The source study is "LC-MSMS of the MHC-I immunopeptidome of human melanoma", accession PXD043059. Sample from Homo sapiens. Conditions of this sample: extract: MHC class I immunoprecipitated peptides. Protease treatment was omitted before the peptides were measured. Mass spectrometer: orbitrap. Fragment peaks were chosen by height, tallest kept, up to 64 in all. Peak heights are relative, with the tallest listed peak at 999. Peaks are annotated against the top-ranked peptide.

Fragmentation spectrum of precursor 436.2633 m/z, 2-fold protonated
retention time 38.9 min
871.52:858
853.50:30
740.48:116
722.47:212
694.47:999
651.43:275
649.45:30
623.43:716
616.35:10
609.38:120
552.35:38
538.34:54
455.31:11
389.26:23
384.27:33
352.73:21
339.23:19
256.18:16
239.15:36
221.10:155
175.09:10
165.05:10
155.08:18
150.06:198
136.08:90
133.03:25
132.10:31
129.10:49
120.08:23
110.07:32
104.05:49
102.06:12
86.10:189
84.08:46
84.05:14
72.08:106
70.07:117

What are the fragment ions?
| m/z | ion |
|---|---|
| 150.06 | y1 +M |
| 221.10 | y2 +A |
| 616.35 | y6 |
| 256.18 | b2 +VR |
| 384.27 | b3 +K |
| 538.34 | b5 +PG |
| 651.43 | b6 +I |
| 722.47 | b7 +A |
| 239.15 | b2-NH3 |
| 352.73 | b7-H2O^2 |
| 623.43 | a6 |
| 694.47 | a7 |
| 871.52 | precursor |
| 70.07 | P immonium |
| 72.08 | V immonium |
| 84.08 | K-NH3 immonium |
| 86.10 | L/I immonium |
| 104.05 | M immonium |

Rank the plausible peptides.
VRKPGIAM - very high

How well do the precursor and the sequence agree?
Calculated m/z 436.2627 implies an error of +1.3 ppm.

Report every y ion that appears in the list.
y1, y2 and y6.

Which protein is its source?
Regulator of microtubule dynamics protein 2 (RMDN2, Q96LZ7), residues 30 to 37.

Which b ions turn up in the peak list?
b2, b3, b5, b6 and b7.